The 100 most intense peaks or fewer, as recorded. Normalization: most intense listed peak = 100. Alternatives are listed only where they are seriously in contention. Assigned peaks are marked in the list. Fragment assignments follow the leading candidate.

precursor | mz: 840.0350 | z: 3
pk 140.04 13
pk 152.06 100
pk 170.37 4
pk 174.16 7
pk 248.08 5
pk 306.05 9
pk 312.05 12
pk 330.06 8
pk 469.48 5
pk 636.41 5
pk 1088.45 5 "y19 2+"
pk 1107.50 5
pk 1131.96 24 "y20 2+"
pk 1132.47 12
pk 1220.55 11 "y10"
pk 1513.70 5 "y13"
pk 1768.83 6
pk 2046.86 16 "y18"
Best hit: VGVSESEDSDGHVIEDEDLEMAR (weak, 60%)

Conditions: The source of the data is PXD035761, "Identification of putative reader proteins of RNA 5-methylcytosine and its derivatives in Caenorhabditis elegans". Sample origin: Caenorhabditis elegans. The sample: material: whole worm lysate, RNA bait pulldown; time: gravid adult; medium: NGM plates with E. coli HB101. The proteins had been digested by trypsin. The measurements were made on Q Exactive. The peak lists were processed by MaxQuant, which moves fragments of known charge to their 1+ m/z.